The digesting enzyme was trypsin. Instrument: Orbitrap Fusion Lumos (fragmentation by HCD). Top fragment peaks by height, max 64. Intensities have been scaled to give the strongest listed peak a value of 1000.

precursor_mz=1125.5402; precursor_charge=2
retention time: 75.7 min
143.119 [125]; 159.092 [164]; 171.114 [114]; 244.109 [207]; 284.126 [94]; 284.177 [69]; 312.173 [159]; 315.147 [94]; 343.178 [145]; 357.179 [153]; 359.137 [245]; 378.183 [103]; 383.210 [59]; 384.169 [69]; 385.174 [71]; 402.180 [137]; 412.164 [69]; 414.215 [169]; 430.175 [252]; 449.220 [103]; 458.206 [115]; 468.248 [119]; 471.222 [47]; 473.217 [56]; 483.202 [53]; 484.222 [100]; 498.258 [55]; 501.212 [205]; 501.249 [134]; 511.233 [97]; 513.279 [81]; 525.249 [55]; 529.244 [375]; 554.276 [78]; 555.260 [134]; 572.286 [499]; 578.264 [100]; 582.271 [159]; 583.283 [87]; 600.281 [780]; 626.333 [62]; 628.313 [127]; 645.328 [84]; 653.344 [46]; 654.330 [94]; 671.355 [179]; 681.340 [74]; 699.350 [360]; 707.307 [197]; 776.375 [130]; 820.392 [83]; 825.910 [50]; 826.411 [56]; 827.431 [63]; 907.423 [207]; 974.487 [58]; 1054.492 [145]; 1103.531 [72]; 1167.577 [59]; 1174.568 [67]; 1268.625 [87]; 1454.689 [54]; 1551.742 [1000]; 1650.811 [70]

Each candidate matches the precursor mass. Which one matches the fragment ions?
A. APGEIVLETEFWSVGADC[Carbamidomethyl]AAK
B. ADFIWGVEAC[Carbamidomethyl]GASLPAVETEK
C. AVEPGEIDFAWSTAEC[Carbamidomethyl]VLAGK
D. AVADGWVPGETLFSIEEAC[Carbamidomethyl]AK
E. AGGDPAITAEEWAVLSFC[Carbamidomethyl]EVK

D, peptide AVADGWVPGETLFSIEEAC[Carbamidomethyl]AK.

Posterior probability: 99%
Annotated peaks: 143.12 is a2+; 159.09 is imm. W; 171.11 is b2+; 244.11 is internal GW; 284.13 is internal PGE; 343.18 is internal GWV; 357.18 is b4+; 359.14 is internal DGW; 378.18 is y3+; 383.21 is internal WVP; 385.17 is internal PGET; 430.18 is internal ADGW; 449.22 is y4+; 458.21 is internal DGWV; 498.26 is internal PGETL; 572.29 is a6+; 578.26 is y5+; 582.27 is b6-H2O+; 600.28 is b6+; 645.33 is internal PGETLF; 671.36 is a7+; 681.34 is b7-H2O+; 699.35 is b7+; 707.31 is y6+; 776.38 is y14++; 820.39 is y7+; 825.91 is y15++; 826.41 is y15++ iso1; 907.42 is y8+; 1054.49 is y9+; 1167.58 is y10+; 1268.63 is y11+; 1454.69 is y13+; 1551.74 is y14+; 1650.81 is y15+